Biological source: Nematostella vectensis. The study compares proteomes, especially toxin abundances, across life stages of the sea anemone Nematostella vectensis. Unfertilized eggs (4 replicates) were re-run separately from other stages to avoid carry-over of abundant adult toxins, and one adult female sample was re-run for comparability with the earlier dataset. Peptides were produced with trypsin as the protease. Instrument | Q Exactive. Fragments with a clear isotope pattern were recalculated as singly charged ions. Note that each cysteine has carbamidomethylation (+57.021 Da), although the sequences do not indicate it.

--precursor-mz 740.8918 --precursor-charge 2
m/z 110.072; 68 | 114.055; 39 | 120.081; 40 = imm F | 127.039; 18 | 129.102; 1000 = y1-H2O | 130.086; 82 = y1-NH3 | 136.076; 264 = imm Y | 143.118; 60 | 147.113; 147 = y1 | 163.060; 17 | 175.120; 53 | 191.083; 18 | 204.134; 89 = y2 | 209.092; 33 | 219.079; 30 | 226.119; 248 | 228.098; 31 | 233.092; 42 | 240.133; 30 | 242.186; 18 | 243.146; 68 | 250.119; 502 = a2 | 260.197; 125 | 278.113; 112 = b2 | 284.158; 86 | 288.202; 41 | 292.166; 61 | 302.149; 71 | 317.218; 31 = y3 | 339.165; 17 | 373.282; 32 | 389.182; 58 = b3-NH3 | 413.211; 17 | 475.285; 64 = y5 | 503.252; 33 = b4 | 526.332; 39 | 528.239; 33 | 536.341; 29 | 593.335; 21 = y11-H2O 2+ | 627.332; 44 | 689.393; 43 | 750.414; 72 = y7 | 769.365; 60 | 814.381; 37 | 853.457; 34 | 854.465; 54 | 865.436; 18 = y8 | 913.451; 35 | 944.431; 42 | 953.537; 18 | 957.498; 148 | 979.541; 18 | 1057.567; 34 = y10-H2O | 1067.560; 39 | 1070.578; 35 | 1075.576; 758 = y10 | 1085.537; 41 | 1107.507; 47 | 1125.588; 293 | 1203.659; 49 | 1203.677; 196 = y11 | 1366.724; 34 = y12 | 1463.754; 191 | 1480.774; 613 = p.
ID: NYKPLDFQGTLGK - firm
PTMs: none
Elemental formula: C68H105N17O20
Theoretical neutral mass: 1479.7722 Da
Matched intensity: 62%
Cleavages seen: 10 of 12
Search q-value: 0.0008
Protein: G-protein coupled receptors family 1 profile domain-containing protein (NEMVEDRAFT_v1g244471, A7SDA7)
Protein positions: 532-544
Neutral mass: 1479.769 Da
Residues the ladder does not order: F7-Q8, G9-T10